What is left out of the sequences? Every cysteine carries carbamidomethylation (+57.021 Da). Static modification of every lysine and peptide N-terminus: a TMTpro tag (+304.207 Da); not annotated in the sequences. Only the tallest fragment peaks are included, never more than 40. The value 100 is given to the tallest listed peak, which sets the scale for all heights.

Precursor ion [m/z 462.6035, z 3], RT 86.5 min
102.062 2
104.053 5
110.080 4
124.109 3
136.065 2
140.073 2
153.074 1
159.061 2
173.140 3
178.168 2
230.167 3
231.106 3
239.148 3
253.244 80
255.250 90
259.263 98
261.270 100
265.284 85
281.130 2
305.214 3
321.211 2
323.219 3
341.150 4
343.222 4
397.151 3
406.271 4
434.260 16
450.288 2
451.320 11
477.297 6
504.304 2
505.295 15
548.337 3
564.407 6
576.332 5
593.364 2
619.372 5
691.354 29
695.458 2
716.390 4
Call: EAADMLK, confident, 99%
PTMs: only the fixed ones | Bond coverage: 6 of 6 | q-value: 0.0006 | Precursor neutral mass: 1384.789 Da
Peak identities: 104.053 -> immonium M, 305.214 -> tag ion, 434.260 -> b1, 451.320 -> y1, 477.297 -> a2, 505.295 -> b2, 548.337 -> a3, 564.407 -> y2, 576.332 -> b3, 691.354 -> b4, 695.458 -> y3

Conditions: Sample species: Cricetulus griseus. Recorded for this sample: run type: fraction series; strain: CHO-K1 GS; material: cells; extract: tryptic peptides, high pH reversed-phase fraction; fraction: fraction 2. Digestion protease: trypsin. Spectrometer: timsTOF Pro.